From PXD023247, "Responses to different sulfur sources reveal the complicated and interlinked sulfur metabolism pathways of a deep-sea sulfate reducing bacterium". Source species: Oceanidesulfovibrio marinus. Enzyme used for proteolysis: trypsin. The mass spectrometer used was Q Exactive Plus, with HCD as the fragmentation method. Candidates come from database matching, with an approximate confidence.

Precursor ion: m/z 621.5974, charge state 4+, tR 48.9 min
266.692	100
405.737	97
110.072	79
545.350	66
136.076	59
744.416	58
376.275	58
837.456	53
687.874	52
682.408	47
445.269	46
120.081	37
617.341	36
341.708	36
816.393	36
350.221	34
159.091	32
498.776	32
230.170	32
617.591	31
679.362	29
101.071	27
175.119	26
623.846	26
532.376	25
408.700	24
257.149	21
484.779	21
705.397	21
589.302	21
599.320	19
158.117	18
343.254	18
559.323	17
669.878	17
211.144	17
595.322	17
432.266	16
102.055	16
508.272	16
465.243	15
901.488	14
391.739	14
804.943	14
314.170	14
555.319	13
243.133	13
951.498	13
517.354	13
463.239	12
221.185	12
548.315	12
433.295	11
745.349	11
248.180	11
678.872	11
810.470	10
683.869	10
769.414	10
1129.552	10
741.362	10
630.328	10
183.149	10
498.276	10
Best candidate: [+229.1629]-TTIHQWIQELDELDK[+229.1629]R
Certainty: high, 99%
Modified residues: a TMT 6/10/11-plex tag on the N-terminus and a TMT 6/10/11-plex tag on K15 | Calculated mass: 2482.3586 Da | Explained intensity: 62% | Order not shown by the fragments: T1-T2, L10-D11, E12-D14
Marked peaks:
mz,ion
175.119,y1
532.376,y2
266.692,y2^2
445.269,y5^2
559.323,y7^2
623.846,y8^2
687.874,y9^2
744.416,y10^2
837.456,y11^2
901.488,y12^2
432.266,b2
545.350,b3
682.408,b4
341.708,b4^2
810.470,b5
405.737,b5^2
498.776,b6^2
555.319,b7^2
683.869,b9^2
678.872,y9-H2O^2
679.362,y9-NH3^2
517.354,a3
617.341,parent-NH3^4
243.133,internal-EL
101.071,Q immonium
102.055,E immonium
110.072,H immonium
159.091,W immonium
230.170,whole tag
617.591,parent-NH3^4 M+1